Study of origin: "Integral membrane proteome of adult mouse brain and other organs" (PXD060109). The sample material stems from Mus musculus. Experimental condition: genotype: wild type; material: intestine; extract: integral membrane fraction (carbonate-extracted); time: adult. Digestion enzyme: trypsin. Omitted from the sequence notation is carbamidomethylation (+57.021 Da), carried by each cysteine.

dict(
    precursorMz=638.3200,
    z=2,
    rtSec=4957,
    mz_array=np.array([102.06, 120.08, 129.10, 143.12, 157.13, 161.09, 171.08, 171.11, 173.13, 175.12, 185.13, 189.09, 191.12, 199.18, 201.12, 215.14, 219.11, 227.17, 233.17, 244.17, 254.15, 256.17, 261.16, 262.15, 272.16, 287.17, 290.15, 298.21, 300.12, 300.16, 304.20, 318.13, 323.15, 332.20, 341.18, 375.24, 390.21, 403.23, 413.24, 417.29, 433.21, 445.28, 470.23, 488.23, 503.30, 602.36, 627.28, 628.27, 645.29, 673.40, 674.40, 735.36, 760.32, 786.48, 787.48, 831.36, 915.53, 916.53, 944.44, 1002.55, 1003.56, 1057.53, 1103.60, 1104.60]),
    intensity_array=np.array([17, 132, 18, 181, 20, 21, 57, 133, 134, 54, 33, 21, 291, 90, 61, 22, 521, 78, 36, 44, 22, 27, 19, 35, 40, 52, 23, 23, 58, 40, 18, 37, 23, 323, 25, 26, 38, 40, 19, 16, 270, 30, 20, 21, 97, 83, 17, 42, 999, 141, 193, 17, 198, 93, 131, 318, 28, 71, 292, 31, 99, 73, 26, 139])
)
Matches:
1. AFILADPDGSNR, probability 0.99
Molecular formula: C55H86N16O19 | Precursor mass error: -0.1 ppm | Bonds covered: 7 of 11 | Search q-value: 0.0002 | Source protein: Neutral ceramidase (Asah2, Q9JHE3) | Protein positions: 117-128 | Taxon: Mus musculus | Neutral mass: 1274.625 Da | Order not shown by the fragments: A1-F2, P7-D8, G9-N11
Explained peaks:
- imm(F), 120.08
- int. LA-CO, 157.13
- y1, 175.12
- int. LA, 185.13
- a2, 191.12
- int. IL-CO, 199.18
- b2, 219.11
- int. IL, 227.17
- int. FI-CO, 233.17
- int. FI, 261.16
- int. ILA, 298.21
- int. LAD, 300.16
- a3, 304.20
- y6²⁺, 323.15
- b3, 332.20
- int. ILAD, 413.24
- a4, 417.29
- y4, 433.21
- b4, 445.28
- y6-H2O, 627.28
- y6-NH3, 628.27
- y6, 645.29
- y7, 760.32
- y8, 831.36
- y9, 944.44
- y10, 1057.53
Probably co-isolated: AVTSEIAVLQSR [z=2] - b2 171.11, y2 262.15, b3 272.16, y3 390.21, b5 488.23, y4 503.30, y5 602.36, y6 673.40, y7 786.48, y8 915.53, y9 1002.55, y10 1103.60